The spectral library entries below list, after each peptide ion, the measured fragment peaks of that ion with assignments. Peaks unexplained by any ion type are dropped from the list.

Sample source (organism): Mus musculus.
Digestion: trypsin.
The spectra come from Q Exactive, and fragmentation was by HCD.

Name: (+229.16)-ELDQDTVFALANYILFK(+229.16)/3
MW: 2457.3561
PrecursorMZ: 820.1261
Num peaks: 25
120.081 77 imm(F)
136.076 10 imm(Y)
157.134 9 int AL-CO
185.129 12 int AL
186.087 5 int AN
191.118 5 int FA-CO
219.113 12 int FA
230.170 33 cleaved tag
250.119 5 int NY-CO
278.114 4 int NY
332.197 4 int FAL
349.151 9 int ANY
359.213 8 b1
376.276 96 y1
472.297 13 b2
523.344 100 y2
587.323 38 b3
636.428 66 y3
715.382 14 b4
749.511 31 y4
830.409 21 b5
913.446 43 b6-H2O
931.457 31 b6
1012.509 5 b7-H2O
1030.523 41 b7
Reliability: very high, 99%

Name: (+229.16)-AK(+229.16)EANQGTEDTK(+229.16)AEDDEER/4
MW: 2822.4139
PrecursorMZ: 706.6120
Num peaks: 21
112.087 10 imm(R-NH3)
158.093 18 y1-NH3
175.119 92 y1
230.170 87 cleaved tag
301.208 12 b1
304.162 100 y2
394.258 46 b3(2+)
429.777 17 b4(2+)
433.204 62 y3
486.798 32 b5(2+)
548.232 50 y4
550.827 27 b6(2+)
579.338 17 b7(2+)
629.861 11 b8(2+)
661.326 55 y9(2+)
663.259 13 y5
702.358 12 precursor-NH3(4+)
702.605 16 precursor-NH3(4+)+i
751.897 34 b10(2+)
797.747 17 b16(3+)
863.334 12 y7
Reliability: very high, 99%

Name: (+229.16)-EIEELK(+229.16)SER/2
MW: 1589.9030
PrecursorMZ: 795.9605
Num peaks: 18
230.171 100 cleaved tag
331.218 23 a1
359.213 60 b1
444.304 8 a2
472.298 23 b2
495.794 7 y6(2+)
601.340 28 b3
616.859 14 y8(2+)
702.387 7 a4
730.381 28 b4
748.453 7 y4
786.954 12 precursor-H2O(2+)
787.448 47 precursor-NH3(2+)
843.468 8 b5
861.535 16 y5
990.577 12 y6
1119.614 9 y7
1232.709 15 y8
Reliability: very high, 98%

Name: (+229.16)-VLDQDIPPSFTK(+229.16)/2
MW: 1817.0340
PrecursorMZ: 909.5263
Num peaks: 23
120.081 6 imm(F)
230.170 100 cleaved tag
244.093 3 int DQ
282.145 3 int PPS
301.244 28 a1
329.239 38 b1
376.276 24 y1
414.328 2 a2
442.323 18 b2
453.268 3 y6(2+)
477.323 15 y2
530.261 3 int PPSFT
557.350 41 b3
624.392 8 y3
685.409 7 b4
711.425 9 y4
800.436 69 b5
808.477 15 y5
885.522 5 a6
887.522 5 y6-H2O
905.530 57 y6
913.520 13 b6
1018.614 9 y7
Reliability: very high, 99%

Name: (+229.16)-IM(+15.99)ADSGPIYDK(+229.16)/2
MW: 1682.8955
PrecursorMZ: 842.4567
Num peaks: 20
230.171 100 cleaved tag
315.260 35 a1
343.255 23 b1
376.276 61 y1
426.292 10 b2-CH4SO
490.291 4 b2
491.303 10 y2
497.329 4 b3-CH4SO
612.356 32 b4-CH4SO
654.367 11 y3
676.353 4 b4
699.390 5 b5-CH4SO
756.409 6 b6-CH4SO
810.457 26 precursor-CH4SO(2+)
864.503 6 y5
921.524 5 y6
966.544 3 b8-CH4SO
1008.559 13 y7
1244.639 7 b10-CH4SO
1277.659 5 y10-CH4SO
Reliability: very high, 99%